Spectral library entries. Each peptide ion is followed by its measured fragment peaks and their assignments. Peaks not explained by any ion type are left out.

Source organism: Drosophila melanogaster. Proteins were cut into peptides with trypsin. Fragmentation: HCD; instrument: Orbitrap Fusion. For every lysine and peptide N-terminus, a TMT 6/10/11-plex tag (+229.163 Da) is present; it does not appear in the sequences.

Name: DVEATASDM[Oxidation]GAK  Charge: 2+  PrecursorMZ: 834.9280
230.170; 40 = whole tag / 317.201; 3 = a1
345.196; 35 = b1 / 376.275; 20 = y1
416.270; 16 = a2 / 444.264; 16 = b2
447.312; 7 = y2 / 504.333; 17 = y3
545.312; 10 = a3 / 573.307; 34 = b3
587.370; 31 = y4-CH4SO / 616.349; 5 = a4
644.344; 21 = b4 / 651.368; 5 = y4
702.397; 6 = y5-CH4SO / 717.396; 4 = a5
727.381; 4 = b5-H2O / 745.391; 17 = b5
788.434; 2 = a6 / 789.429; 13 = y6-CH4SO
798.418; 5 = b6-H2O / 802.929; 100 = parent-CH4SO++
816.429; 11 = b6 / 825.924; 2 = parent-H2O++
826.429; 2 = parent-H2O++ M+1 / 853.428; 2 = y6
860.466; 11 = y7-CH4SO / 875.465; 3 = a7
903.460; 7 = b7 / 961.513; 10 = y8-CH4SO
990.492; 10 = a8 / 1000.476; 4 = b8-H2O
1018.487; 26 = b8 / 1032.550; 12 = y9-CH4SO
1101.523; 4 = b9-CH4SO / 1158.544; 3 = b10-CH4SO
1161.592; 7 = y10-CH4SO / 1229.582; 4 = b11-CH4SO
1260.660; 6 = y11-CH4SO
ID confidence: very high

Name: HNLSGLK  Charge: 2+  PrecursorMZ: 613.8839
230.170; 100 = whole tag / 339.234; 17 = a1
367.229; 33 = b1 / 376.275; 29 = y1
453.276; 7 = a2 / 481.272; 34 = b2
489.359; 8 = y2 / 546.381; 25 = y3
566.361; 11 = a3 / 594.356; 18 = b3
604.879; 3 = parent-H2O++ / 605.371; 6 = parent-NH3++
633.413; 41 = y4 / 653.393; 3 = a4
663.377; 3 = b4-H2O / 681.388; 11 = b4
738.409; 11 = b5 / 746.497; 23 = y5
823.499; 8 = a6 / 842.529; 2 = y6-H2O
843.515; 5 = y6-NH3 / 851.493; 10 = b6
860.540; 41 = y6
ID confidence: very high

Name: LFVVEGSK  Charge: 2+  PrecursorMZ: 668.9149
120.081; 3 = immonium F / 219.149; 3 = internal FV-CO
229.118; 1 = internal VE / 230.170; 100 = whole tag
247.144; 3 = internal FV / 315.259; 35 = a1
343.254; 60 = b1 / 376.276; 18 = y1
462.328; 12 = a2 / 463.308; 11 = y2
490.323; 64 = b2 / 502.319; 1 = y3-H2O
520.329; 46 = y3 / 561.396; 12 = a3
589.391; 50 = b3 / 631.362; 6 = y4-H2O
649.372; 39 = y4 / 659.911; 3 = parent-H2O++
660.465; 4 = a4 / 688.460; 25 = b4
730.431; 1 = y5-H2O / 748.441; 43 = y5
789.508; 3 = a5 / 817.503; 21 = b5
829.499; 1 = y6-H2O / 847.509; 24 = y6
874.525; 6 = b6 / 933.563; 2 = a7
961.557; 4 = b7 / 976.567; 1 = y7-H2O
994.578; 32 = y7
ID confidence: very high